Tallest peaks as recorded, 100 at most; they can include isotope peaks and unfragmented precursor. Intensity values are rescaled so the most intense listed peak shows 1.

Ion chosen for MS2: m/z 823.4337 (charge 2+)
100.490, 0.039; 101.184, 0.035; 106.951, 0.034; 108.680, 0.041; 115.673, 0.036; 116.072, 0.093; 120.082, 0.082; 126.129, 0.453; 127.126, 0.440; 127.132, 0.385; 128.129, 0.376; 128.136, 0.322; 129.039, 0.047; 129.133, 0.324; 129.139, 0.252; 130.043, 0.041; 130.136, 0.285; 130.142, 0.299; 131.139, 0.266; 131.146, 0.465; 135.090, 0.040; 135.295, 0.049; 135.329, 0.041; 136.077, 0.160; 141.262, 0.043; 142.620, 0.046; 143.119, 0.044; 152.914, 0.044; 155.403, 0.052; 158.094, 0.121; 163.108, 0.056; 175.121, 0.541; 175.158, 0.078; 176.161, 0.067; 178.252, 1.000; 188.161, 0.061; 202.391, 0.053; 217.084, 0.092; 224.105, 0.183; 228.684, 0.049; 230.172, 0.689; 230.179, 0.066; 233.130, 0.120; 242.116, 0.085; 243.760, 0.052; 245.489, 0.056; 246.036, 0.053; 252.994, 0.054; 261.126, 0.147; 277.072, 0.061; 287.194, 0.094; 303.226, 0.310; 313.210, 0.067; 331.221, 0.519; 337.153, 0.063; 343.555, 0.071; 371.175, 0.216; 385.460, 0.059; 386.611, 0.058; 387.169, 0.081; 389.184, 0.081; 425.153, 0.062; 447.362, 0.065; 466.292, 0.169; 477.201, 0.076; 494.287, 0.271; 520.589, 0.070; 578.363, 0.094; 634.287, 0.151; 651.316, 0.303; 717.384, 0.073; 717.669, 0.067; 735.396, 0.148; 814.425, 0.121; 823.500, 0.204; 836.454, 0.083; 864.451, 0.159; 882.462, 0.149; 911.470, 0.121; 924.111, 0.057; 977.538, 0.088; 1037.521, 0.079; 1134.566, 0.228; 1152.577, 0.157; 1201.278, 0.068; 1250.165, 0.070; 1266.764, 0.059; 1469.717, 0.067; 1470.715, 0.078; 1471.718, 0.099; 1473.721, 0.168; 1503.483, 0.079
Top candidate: [+229.1629]-TYP[+15.9949]QFIPYTDR
Certainty: likely, 70%
Peak assignments: imm. F at 120.082, reporter at 126.129, reporter at 127.126, reporter at 127.132, reporter at 128.129, reporter at 128.136, reporter at 129.133, reporter at 129.139, reporter at 130.136, reporter at 130.142, reporter at 131.139, reporter at 131.146, imm. Y at 136.077, y1-NH3 at 158.094, y1 at 175.121, int. TD at 217.084, cleaved tag at 230.172, int. PY-CO at 233.130, int. P[+15.9949]Q at 242.116, int. PY at 261.126, a1 at 303.226, b1 at 331.221, int. P[+15.9949]QF at 389.184, a2 at 466.292, int. PYTD at 477.201, b2 at 494.287, y5-NH3 at 634.287, y5 at 651.316, b4-H2O at 717.384, b4 at 735.396, prec-H2O++ at 814.425, b5-H2O at 864.451, b5 at 882.462, y7 at 911.470, b6-H2O at 977.538, y9-H2O at 1134.566, y9 at 1152.577

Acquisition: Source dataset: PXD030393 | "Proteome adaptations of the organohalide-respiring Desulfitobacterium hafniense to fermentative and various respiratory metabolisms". The biological source of the sample is Desulfitobacterium hafniense DCB-2. Conditions of this sample: strain: DCB-2; material: cells; extract: OFF-Gel peptide fraction; fraction: 06. Enzymatic digestion was performed using trypsin. The fragmentation method was HCD, and the measurements were made on Orbitrap Fusion Lumos.